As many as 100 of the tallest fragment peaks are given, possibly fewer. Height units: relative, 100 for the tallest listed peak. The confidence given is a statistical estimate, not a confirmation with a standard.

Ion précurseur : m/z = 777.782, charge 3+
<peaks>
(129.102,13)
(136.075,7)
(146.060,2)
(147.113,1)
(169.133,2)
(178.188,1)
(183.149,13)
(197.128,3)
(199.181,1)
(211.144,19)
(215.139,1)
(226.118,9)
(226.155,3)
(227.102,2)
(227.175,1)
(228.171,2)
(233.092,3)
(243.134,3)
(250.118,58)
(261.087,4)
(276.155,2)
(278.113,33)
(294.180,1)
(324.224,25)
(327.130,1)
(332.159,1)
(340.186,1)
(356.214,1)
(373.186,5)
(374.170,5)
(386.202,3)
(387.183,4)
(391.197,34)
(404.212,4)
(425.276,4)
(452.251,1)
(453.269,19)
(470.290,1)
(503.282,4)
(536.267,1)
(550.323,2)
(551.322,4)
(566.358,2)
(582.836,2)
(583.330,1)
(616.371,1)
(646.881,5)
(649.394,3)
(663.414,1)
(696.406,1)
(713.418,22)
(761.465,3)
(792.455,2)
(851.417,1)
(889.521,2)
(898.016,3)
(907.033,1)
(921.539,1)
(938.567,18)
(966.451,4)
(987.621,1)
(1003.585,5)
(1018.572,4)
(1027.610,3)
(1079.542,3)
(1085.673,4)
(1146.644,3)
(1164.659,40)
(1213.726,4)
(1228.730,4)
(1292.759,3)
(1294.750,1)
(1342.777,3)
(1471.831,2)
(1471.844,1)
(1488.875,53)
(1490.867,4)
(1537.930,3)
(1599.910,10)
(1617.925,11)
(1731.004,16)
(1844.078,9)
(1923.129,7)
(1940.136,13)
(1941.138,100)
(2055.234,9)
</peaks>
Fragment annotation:
147.113  y1+
276.155  y2+
404.212  y3+
503.282  y4+
616.371  y5+
713.418  y6+
938.567  y8+
1164.659  y10+
582.836  y10++
1292.759  y11+
646.881  y11++
696.406  y12++
1488.875  y13+
1617.925  y14+
1731.004  y15+
1844.078  y16+
1941.138  y17+
1027.610  y18++
278.113  b2+
391.197  b3+
129.102  y1-H2O+
386.202  y3-H2O+
387.183  y3-NH3+
921.539  y8-NH3+
1146.644  y10-H2O+
1471.844  y13-NH3+
1599.910  y14-H2O+
1923.129  y17-H2O+
261.087  b2-NH3+
373.186  b3-H2O+
374.170  b3-NH3+
583.330  b5-H2O+
250.118  a2+
169.133  int(PV-CO)
183.149  int(LP-CO)
197.128  int(PV)
199.181  int(LL-CO)
211.144  int(LP)
215.139  int(LE-CO)
226.155  int(KP)
227.102  int(EP)
227.175  int(LL)
228.171  int(VK)
243.134  int(LE)
340.186  int(LEP)
452.251  int(KPEP)
453.269  int(PLLE)
550.323  int(PLLEP)
551.322  int(PVKPE)
649.394  int(PLLEPV)
663.414  int(PKPLVQ)
136.075  immonium Y
Ranking:
#1 NYLPLLEPVKPEPKPLVQEK (confident)
Mods: none; Intensity explained: 81%; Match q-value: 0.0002; Residues the ladder does not order: N1-Y2, P11-E12, P13-K14

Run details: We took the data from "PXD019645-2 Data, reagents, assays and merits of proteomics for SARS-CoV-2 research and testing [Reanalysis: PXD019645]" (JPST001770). Digestion of the proteins employed trypsin. MS/MS acquired on Orbitrap Fusion Lumos.